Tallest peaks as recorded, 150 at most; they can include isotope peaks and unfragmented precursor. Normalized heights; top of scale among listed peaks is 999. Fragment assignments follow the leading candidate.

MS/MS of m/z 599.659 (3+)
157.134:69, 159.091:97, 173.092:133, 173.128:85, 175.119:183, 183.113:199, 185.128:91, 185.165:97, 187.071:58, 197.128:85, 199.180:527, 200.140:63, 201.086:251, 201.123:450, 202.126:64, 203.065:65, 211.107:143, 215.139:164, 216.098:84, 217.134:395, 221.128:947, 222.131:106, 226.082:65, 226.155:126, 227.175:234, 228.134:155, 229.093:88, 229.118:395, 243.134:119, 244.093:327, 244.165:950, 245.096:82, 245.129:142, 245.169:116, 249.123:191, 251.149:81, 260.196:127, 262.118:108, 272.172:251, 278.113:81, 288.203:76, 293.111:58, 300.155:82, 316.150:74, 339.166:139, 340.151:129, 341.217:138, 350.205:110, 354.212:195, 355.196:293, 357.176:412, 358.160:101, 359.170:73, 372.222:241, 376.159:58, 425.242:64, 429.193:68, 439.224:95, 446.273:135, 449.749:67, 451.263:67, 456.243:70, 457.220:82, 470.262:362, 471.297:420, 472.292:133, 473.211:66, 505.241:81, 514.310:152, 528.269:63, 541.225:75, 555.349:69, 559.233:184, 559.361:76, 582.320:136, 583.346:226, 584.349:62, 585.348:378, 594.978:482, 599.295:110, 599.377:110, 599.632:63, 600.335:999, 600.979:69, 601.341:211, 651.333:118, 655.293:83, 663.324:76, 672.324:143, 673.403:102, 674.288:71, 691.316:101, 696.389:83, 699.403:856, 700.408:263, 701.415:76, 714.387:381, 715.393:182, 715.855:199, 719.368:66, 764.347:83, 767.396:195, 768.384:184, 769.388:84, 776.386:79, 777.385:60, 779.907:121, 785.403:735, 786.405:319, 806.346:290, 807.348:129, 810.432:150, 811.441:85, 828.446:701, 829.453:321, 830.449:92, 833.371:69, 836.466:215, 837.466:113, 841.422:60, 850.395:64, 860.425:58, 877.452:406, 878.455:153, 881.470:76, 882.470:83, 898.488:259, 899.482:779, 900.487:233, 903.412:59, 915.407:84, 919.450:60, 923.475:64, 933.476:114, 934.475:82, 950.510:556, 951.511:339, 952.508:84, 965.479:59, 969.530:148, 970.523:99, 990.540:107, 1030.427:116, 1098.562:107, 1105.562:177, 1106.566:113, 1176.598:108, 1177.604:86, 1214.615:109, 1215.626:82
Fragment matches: y2 = 244.17; y3 = 372.22; y4 = 471.30; y6 = 699.40; y6++ = 350.21; y7 = 828.45; y8 = 899.48; y11 = 1214.62; b2 = 227.18; b3 = 341.22; b4 = 470.26; b5 = 583.35; b7 = 785.40; b8 = 898.49; b9 = 969.53; b10 = 1098.56; y2-H2O = 226.16; y3-H2O = 354.21; y3-NH3 = 355.20; y5-H2O = 582.32; y7-H2O = 810.43; b7-H2O = 767.40; b7-NH3 = 768.38; b8-NH3 = 881.47; a2 = 199.18; a5 = 555.35; int DIA = 300.16; int LSD = 316.15; int INE-H2O = 339.17; int EVE-H2O = 340.15; int INE = 357.18; int EVE = 358.16; int VEVQ = 456.24; y2 iso1 = 245.17; b5 iso1 = 584.35; y6 iso1 = 700.41; y6 iso2 = 701.42; b7-NH3 iso1 = 769.39; b7 iso1 = 786.41; y7-H2O iso1 = 811.44; y7 iso1 = 829.45; y7 iso2 = 830.45; b8-NH3 iso1 = 882.47; y8 iso1 = 900.49; y11 iso1 = 1215.63
Proposed sequence: IINELSDIAEVEVQPK
ID confidence: 0.99
Modified residues: none
Chemical formula: C79H133N19O28
Bond coverage: 11 of 15
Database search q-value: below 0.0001
Taxon: Aquifex aeolicus
Observed mass: 1795.955 Da
Order not fixed by the main ion series: S6-D7, V11-E12, P15-K16

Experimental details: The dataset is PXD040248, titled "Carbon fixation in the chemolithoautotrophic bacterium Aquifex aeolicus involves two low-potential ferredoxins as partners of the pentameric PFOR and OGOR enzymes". Taxon: Aquifex aeolicus. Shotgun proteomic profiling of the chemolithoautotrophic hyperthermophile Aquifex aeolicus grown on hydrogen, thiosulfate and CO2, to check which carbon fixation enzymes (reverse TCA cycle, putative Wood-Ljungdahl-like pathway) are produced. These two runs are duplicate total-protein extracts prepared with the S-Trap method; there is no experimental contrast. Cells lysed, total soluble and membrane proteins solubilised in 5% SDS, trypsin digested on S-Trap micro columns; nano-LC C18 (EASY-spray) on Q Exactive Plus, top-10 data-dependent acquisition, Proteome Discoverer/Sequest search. The sample: strain: VF5; material: cells; medium: SME mineral medium with thiosulfate under H2/CO2; time: late exponential phase; extract: total protein extract (5% SDS), S-Trap digestion. The sample was digested using trypsin. These are HCD spectra.